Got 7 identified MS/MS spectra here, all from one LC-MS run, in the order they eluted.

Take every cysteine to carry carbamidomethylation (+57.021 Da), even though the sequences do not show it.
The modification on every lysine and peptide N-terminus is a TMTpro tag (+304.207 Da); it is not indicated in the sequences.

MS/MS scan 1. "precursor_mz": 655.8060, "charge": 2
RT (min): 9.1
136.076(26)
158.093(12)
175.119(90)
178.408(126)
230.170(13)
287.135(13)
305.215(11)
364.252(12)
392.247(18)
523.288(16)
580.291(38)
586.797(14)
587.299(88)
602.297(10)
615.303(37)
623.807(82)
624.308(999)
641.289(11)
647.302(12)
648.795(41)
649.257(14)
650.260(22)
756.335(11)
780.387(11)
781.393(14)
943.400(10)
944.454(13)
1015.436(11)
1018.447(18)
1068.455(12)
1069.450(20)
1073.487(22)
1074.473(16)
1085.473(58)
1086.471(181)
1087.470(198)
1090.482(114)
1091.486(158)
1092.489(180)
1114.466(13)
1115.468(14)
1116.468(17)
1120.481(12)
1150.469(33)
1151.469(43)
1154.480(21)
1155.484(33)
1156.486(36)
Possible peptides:
* SMM[Oxidation]SSYER: very likely
Theoretical neutral mass: 1309.5967 Da
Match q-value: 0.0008
Matched peaks:
175.119  y1
641.289  y5
392.247  b1
523.288  b2
158.093  y1-NH3
287.135  y2-NH3
780.387  b5-CH4SO
364.252  a1
623.807  precursor-CH4SO 2+
647.302  precursor-NH3 2+
136.076  Y immonium
305.215  tag ion

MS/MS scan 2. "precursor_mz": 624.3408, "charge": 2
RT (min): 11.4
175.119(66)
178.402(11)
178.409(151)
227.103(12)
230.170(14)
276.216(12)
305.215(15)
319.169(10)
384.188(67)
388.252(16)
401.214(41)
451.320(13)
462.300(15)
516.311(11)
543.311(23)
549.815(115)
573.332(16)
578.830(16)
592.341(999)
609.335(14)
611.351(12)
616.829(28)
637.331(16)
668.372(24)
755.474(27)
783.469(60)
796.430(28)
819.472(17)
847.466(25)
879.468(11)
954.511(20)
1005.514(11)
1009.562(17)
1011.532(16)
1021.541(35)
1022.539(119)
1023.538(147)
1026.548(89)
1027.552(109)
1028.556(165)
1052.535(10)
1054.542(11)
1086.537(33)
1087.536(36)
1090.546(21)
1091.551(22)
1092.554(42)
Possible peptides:
* M[Oxidation]QGPIPER: very likely
Theoretical neutral mass: 1246.6664 Da
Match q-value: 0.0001
Matched peaks:
175.119  y1
401.214  y3
611.351  y5
668.372  y6
796.430  y7
637.331  b3
847.466  b5
384.188  y3-NH3
516.311  b2-CH4SO
573.332  b3-CH4SO
783.469  b5-CH4SO
1009.562  b7-CH4SO
609.335  a3
819.472  a5
592.341  precursor-CH4SO 2+
305.215  tag ion

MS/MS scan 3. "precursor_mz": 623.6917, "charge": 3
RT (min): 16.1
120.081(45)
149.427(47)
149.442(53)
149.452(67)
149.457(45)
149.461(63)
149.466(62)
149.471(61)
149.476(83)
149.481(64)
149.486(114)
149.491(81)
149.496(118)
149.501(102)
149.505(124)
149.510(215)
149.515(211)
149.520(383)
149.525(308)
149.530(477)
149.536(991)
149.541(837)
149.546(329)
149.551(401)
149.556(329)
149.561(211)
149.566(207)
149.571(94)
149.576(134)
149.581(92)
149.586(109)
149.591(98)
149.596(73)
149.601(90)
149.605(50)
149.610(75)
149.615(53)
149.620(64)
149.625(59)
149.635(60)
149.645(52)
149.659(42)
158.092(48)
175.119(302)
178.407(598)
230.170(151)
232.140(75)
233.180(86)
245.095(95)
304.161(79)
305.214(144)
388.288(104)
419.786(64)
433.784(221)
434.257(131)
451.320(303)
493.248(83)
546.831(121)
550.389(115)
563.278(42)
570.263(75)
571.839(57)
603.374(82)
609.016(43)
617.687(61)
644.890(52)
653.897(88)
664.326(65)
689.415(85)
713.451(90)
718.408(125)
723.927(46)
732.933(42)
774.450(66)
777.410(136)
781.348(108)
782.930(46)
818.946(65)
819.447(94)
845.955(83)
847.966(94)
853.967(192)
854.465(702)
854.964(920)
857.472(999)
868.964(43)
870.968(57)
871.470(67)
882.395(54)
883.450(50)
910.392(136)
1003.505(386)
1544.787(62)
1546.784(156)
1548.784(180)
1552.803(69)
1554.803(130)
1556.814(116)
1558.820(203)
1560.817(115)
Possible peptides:
* EKPELTASTER: very likely
Theoretical neutral mass: 1868.0500 Da
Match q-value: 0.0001
Matched peaks:
175.119  y1
304.161  y2
563.278  y5
664.326  y6
777.410  y7
1003.505  y9
718.408  y10 2+
434.257  b1
433.784  b2 2+
546.831  b4 2+
603.374  b5 2+
653.897  b6 2+
689.415  b7 2+
732.933  b8 2+
158.092  y1-NH3
493.248  y9-H2O 2+
644.890  b6-H2O 2+
723.927  b8-H2O 2+
774.450  b9-H2O 2+
617.687  precursor-H2O 3+
305.214  tag ion

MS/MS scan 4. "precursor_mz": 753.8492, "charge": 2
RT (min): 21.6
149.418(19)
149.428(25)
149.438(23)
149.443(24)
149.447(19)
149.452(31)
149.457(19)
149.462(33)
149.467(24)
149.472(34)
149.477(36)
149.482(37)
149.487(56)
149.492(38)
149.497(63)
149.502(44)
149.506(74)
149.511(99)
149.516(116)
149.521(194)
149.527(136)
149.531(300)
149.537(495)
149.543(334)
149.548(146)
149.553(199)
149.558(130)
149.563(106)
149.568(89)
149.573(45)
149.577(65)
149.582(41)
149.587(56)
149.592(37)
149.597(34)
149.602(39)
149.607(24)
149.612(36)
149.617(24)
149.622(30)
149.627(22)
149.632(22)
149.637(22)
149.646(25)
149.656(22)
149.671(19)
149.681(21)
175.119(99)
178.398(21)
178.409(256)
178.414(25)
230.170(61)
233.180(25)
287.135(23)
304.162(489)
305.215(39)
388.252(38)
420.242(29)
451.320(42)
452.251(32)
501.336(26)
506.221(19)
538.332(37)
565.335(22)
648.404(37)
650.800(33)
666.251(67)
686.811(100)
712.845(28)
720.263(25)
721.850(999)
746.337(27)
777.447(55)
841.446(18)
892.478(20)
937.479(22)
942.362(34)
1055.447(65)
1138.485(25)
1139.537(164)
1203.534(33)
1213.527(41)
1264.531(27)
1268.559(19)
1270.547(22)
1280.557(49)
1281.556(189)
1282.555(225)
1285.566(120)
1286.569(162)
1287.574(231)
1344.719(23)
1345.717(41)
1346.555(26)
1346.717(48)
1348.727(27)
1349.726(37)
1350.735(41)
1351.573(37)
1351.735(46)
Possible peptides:
* M[Oxidation]LFECSDER: very likely
Theoretical neutral mass: 1505.6815 Da
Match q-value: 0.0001
Matched peaks:
175.119  y1
304.162  y2
506.221  y4
666.251  y5
942.362  y7
1055.447  y8
452.251  b1
565.335  b2
841.446  b4
1203.534  b7
287.135  y2-NH3
501.336  b2-CH4SO
648.404  b3-CH4SO
777.447  b4-CH4SO
937.479  b5-CH4SO
1139.537  b7-CH4SO
721.850  precursor-CH4SO 2+
305.215  tag ion

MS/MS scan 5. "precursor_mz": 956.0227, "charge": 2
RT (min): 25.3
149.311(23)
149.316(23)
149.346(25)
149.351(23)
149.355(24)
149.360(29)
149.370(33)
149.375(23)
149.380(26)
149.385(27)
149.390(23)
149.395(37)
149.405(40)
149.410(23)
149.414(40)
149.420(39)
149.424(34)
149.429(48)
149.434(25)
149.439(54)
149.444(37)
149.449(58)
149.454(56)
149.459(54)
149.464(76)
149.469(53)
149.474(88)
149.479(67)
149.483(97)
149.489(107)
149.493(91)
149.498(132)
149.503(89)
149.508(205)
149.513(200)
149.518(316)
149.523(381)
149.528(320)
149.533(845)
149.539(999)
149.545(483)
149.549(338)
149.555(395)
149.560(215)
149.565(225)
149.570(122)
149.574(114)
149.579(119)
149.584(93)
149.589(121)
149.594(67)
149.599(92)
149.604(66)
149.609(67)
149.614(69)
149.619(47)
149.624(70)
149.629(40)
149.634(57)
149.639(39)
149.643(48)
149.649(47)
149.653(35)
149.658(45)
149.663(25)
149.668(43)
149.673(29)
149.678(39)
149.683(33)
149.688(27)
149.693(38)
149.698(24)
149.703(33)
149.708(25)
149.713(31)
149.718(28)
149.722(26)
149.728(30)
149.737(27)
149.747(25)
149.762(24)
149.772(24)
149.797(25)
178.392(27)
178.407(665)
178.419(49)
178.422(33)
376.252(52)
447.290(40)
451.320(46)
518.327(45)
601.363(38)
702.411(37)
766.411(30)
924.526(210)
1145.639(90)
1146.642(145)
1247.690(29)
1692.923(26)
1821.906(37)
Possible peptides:
* AAAM[Oxidation]TPPEEELK: very likely
Theoretical neutral mass: 1910.0316 Da
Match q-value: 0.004
Matched peaks:
451.320  y1
1145.639  y7
376.252  b1
447.290  b2
518.327  b3
766.411  b5
601.363  b4-CH4SO
702.411  b5-CH4SO

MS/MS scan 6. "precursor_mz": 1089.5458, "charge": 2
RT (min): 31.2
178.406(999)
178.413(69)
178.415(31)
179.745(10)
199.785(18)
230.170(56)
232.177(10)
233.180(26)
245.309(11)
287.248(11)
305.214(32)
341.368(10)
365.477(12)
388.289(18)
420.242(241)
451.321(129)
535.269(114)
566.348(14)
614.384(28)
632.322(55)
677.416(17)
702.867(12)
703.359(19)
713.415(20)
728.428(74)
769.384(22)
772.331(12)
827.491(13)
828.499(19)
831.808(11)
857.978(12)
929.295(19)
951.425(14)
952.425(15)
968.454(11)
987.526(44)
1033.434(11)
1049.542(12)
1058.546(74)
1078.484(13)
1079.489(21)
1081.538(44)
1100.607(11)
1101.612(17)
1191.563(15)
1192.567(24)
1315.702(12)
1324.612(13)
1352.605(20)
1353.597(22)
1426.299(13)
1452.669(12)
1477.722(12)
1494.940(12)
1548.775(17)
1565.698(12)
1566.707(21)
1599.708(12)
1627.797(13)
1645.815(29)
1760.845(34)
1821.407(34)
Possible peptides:
* DPDACSQICVNYK: near certain
Theoretical neutral mass: 2177.0742 Da
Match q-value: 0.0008
Matched peaks:
451.321  y1
614.384  y2
728.428  y3
827.491  y4
987.526  y5
1100.607  y6
1315.702  y8
420.242  b1
632.322  b3
703.359  b4
1078.484  b7
1191.563  b8
305.214  tag ion

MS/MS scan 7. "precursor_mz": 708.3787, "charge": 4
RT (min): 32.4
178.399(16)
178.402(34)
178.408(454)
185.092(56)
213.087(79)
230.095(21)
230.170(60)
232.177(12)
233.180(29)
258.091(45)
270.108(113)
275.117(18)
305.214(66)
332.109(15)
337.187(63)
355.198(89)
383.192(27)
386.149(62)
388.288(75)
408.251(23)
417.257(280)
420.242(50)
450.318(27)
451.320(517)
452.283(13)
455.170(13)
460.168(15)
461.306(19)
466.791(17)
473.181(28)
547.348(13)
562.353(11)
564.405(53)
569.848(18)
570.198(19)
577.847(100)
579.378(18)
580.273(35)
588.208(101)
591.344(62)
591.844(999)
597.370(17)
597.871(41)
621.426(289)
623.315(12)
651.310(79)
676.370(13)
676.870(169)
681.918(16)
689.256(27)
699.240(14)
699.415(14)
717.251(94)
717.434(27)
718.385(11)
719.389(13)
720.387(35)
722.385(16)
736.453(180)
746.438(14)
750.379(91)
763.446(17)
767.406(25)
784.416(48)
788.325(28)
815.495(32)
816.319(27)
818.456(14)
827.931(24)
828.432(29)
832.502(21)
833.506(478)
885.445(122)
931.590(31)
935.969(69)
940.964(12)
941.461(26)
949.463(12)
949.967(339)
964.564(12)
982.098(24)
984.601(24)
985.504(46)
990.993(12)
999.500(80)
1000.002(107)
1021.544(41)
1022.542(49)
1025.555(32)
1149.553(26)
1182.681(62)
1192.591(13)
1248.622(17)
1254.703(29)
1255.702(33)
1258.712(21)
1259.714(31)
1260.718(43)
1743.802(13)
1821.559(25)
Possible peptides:
* DCAVKPCQSDEVPDGIK: near certain
Theoretical neutral mass: 2829.4823 Da
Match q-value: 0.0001
Matched peaks:
451.320  y1
564.405  y2
621.426  y3
736.453  y4
833.506  y5
417.257  y5 2+
466.791  y6 2+
420.242  b1
580.273  b2
651.310  b3
750.379  b4
1182.681  b5
591.844  b5 2+
720.387  b7 2+
784.416  b8 2+
827.931  b9 2+
885.445  b10 2+
949.967  b11 2+
999.500  b12 2+
815.495  y5-H2O
408.251  y5-H2O 2+
940.964  b11-H2O 2+
941.461  b11-NH3 2+
990.993  b12-NH3 2+
623.315  a3
722.385  a4
185.092  internal-PD-CO
213.087  internal-PD
230.095  internal-PC-CO
258.091  internal-PC
270.108  internal-PDG
332.109  internal-SDE
383.192  internal-PDGI
386.149  internal-PCQ
460.168  internal-QSDE
473.181  internal-PCQS
588.208  internal-PCQSD
717.251  internal-PCQSDE
763.446  internal-CAVK
818.456  internal-KPCQ
305.214  tag ion
828.432  b9 2+ iso1
1000.002  b12 2+ iso1

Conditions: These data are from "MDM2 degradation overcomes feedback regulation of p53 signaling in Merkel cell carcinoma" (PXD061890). Sample source (organism): Homo sapiens. Digested with trypsin. Setup: Orbitrap Fusion Lumos, HCD.